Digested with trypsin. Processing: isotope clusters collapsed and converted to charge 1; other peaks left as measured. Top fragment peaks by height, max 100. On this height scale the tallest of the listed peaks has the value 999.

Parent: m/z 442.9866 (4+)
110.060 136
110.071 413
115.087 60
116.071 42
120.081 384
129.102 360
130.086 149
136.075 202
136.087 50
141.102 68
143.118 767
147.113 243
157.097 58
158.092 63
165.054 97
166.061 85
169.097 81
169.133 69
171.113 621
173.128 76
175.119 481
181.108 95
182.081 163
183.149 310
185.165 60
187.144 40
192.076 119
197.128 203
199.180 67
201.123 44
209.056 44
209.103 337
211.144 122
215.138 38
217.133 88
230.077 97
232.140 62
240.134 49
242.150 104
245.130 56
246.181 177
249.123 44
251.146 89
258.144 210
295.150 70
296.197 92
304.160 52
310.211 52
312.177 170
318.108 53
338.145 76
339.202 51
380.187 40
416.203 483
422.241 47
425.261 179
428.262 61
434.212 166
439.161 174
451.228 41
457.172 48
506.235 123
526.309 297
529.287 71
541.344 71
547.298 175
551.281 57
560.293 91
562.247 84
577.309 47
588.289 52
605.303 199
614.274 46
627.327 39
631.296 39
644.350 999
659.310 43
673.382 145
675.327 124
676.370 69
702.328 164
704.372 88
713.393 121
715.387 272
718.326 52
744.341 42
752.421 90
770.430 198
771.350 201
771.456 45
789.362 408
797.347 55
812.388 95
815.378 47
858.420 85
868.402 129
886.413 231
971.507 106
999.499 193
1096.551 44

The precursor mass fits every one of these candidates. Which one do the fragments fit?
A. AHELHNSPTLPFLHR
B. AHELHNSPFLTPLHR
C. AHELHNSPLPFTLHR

Answer: C

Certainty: 0.99
Peak assignments: imm(H) 110.071, imm(F) 120.081, y1-NH3 158.092, y1 175.119, a2 181.108, b2 209.103, y2-NH3 295.150, y2 312.177, b3 338.145, y3 425.261, b4 451.228, y4 526.309, a5 560.293, b5 588.289, y5 673.382, b6 702.328, y6-H2O 752.421, y6 770.430, b7-H2O 771.350, b7 789.362, a8 858.420, b8-H2O 868.402, b8 886.413, a9 971.507, b9 999.499, b10 1096.551